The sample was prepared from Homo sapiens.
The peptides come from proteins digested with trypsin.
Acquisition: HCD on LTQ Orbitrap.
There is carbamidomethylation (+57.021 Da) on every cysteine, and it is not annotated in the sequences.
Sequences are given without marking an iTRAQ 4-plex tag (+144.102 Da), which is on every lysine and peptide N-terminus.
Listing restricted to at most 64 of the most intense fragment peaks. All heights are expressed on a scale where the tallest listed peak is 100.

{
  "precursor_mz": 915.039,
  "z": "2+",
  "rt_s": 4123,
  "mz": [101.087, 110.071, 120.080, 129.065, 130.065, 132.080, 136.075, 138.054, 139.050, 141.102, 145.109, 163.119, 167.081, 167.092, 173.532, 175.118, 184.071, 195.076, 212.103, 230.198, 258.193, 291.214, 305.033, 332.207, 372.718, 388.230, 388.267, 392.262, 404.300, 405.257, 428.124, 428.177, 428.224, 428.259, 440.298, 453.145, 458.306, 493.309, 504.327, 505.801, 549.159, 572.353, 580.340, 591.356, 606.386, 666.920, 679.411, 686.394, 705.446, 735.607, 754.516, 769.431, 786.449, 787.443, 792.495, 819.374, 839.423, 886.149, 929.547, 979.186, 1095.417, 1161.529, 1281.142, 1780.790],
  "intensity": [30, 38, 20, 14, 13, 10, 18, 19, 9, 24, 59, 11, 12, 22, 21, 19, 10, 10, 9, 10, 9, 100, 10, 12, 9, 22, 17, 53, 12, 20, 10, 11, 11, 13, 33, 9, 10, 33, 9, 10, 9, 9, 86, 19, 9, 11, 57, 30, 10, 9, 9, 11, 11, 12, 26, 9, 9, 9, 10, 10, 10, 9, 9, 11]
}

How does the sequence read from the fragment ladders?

A neutral mass of 1828.063 Da follows from the precursor at m/z 915.039 with charge 2+.

We read the y series from the C-terminus, starting from water plus a proton (19.018):
y1 291.214: +272.196 = K(+144.10)
y2 392.262: +101.048 = T
y3 493.309: +101.047 = T
y4 580.340: +87.031 = S
y5 679.411: +99.071 = V
y6 792.495: +113.084 = L/I
y7 929.547: +137.052 = H
From the last y ion to the whole peptide (MH+): 899.52 = a gap (residues unknown)

Reading from the N-terminal end, the b series starts at a proton (1.007):
b1 258.193: +257.186 = L/I with the terminal +144.10
b3 458.306: +200.113 = perhaps L/I + S, or T + V (order unknown)
b 572.353: +114.047 = possibly N, or G + G
b 686.394: +114.041 = N
b 787.443: +101.049 = T

The complement of y 929.547 lies 113.09 from b 787.443: L/I

The steps fix L{200.113}{114.047}NTLHLVSTTK, where a mass stands for residues that they leave open. L stands for leucine or isoleucine, which have the same mass.

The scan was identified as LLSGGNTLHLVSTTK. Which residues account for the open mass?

200.113 Da is LS, whose residues add up to 200.116.
114.047 Da is GG, whose residues add up to 114.043.
Total: 1828.066 Da calculated, 1828.063 Da from the precursor.

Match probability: 0.99
Assignments: Imm-H at 110.071, tag ion at 145.109, a1 at 230.198, b1 at 258.193, y1 at 291.214, y2 at 392.262, b3-18 at 440.298, b3 at 458.306, y3 at 493.309, b5 at 572.353, y4 at 580.340, y5 at 679.411, b6 at 686.394, b7-18 at 769.431, y14^2+ at 786.449, b7 at 787.443, y6 at 792.495, y7 at 929.547